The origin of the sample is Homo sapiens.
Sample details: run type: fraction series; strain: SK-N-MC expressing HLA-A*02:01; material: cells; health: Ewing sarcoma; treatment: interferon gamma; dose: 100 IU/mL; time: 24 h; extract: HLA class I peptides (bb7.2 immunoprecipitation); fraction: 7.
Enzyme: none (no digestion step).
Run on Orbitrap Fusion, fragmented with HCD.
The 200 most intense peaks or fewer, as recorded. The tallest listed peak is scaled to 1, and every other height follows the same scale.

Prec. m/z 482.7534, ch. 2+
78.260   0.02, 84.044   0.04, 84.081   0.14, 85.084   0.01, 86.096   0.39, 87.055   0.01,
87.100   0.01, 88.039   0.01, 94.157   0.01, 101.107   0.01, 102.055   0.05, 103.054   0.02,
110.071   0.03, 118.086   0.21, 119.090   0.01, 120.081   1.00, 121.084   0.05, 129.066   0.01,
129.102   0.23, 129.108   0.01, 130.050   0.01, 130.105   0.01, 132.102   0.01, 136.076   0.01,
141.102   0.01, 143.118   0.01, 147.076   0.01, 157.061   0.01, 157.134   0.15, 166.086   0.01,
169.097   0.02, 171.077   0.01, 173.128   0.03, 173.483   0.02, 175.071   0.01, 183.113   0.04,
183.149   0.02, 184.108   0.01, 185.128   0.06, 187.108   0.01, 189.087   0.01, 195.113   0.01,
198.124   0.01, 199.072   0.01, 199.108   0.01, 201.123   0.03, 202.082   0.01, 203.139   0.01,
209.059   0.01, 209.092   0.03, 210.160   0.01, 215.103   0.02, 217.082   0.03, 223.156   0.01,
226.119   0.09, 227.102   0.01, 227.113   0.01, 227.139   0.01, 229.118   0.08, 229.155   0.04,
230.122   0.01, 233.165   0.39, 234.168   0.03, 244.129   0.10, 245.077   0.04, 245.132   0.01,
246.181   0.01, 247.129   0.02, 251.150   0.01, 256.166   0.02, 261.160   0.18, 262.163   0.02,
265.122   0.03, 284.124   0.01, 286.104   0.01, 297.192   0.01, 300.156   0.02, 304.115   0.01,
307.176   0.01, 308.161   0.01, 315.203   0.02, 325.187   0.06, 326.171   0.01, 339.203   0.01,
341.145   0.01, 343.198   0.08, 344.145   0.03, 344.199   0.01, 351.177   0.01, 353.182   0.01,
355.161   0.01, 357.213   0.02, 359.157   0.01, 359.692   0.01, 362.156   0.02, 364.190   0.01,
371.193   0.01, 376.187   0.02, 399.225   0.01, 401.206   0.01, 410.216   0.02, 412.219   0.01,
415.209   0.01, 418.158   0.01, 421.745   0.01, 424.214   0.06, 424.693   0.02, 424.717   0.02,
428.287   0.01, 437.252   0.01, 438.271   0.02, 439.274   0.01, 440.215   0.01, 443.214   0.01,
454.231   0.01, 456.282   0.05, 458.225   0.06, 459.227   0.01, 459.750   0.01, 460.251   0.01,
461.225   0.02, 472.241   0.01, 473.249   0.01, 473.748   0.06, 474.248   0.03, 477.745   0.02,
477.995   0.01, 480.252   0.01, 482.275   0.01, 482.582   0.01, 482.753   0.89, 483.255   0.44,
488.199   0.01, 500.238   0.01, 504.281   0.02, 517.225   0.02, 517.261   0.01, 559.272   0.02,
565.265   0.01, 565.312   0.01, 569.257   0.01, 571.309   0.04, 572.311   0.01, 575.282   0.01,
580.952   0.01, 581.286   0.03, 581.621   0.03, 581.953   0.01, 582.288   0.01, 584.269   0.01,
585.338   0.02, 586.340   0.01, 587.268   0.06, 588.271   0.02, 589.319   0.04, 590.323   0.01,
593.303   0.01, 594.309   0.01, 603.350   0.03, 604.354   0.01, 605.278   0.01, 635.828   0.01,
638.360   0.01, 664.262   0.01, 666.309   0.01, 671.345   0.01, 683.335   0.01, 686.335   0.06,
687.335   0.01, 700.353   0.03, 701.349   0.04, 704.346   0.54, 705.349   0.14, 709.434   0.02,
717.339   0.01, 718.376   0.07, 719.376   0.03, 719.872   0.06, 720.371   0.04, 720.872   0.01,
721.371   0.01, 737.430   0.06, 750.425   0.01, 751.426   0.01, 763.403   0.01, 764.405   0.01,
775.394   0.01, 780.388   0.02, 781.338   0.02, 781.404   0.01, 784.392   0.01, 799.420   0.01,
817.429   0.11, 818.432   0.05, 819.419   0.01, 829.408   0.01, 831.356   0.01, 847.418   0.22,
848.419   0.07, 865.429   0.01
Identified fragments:
m/z 84.044: imm. E-H2O
m/z 84.081: imm. K-NH3
m/z 85.084: imm. K-NH3 isotope
m/z 86.096: imm. L/I
m/z 87.100: imm. L/I isotope
m/z 88.039: imm. D
m/z 101.107: imm. K
m/z 102.055: imm. E
m/z 118.086: y1
m/z 119.090: y1 isotope
m/z 120.081: imm. F
m/z 121.084: imm. F isotope
m/z 187.108: VD-CO internal
m/z 215.103: VD internal
m/z 217.082: DE-CO internal
m/z 229.118: y2-H2O
m/z 230.122: y2-H2O isotope
m/z 233.165: a2
m/z 234.168: a2 isotope
m/z 244.129: b4-NH3 2+
m/z 245.077: DE internal
m/z 247.129: y2
m/z 261.160: b2
m/z 262.163: b2 isotope
m/z 343.198: DKV internal
m/z 344.145: y3-H2O
m/z 344.199: DKV internal isotope
m/z 351.177: b6-NH3 2+
m/z 357.213: LDK internal
m/z 359.692: b6 2+
m/z 362.156: y3
m/z 376.187: b3
m/z 415.209: b7-H2O 2+
m/z 424.214: b7 2+
m/z 424.717: b7 2+ isotope
m/z 443.214: y4-H2O
m/z 456.282: LDKV internal
m/z 458.225: DKVD internal
m/z 459.227: DKVD internal isotope
m/z 461.225: y4
m/z 472.241: KVDE internal
m/z 473.748: precursor-H2O 2+
m/z 474.248: precursor-H2O 2+ isotope
m/z 482.753: precursor 2+
m/z 483.255: precursor 2+ isotope
m/z 504.281: b4
m/z 571.309: y5-H2O
m/z 572.311: y5-H2O isotope
m/z 585.338: b5-H2O
m/z 586.340: b5-H2O isotope
m/z 589.319: y5
m/z 590.323: y5 isotope
m/z 603.350: b5
m/z 604.354: b5 isotope
m/z 686.335: y6-H2O
m/z 687.335: y6-H2O isotope
m/z 701.349: b6-NH3
m/z 704.346: y6
m/z 705.349: y6 isotope
m/z 718.376: b6
m/z 719.376: b6 isotope
m/z 799.420: y7-H2O
m/z 817.429: y7
m/z 818.432: y7 isotope
m/z 819.419: a7
m/z 829.408: b7-H2O
m/z 847.418: b7
m/z 848.419: b7 isotope
Ranking:
1. FLDKVDEV (0.99)
Modifications: none | Formula: C44H69N9O15 | Calculated mass: 963.4913 Da | Precursor mass error: +1.0 ppm | Backbone bonds with an ion: 7 of 7 | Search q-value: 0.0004 | Protein match: Long-chain fatty acid transport protein 2 (SLC27A2, O14975) | Position in protein: 194-201 | Organism: Homo sapiens
Probably co-isolated: ALDTSNVM[Oxidation]V, 2+, precursor 483.23. Ions: b2 185.128, y2 265.122, b3 300.156, y3 364.190, b4 401.206, y5 565.265, y6 666.309, y7 781.338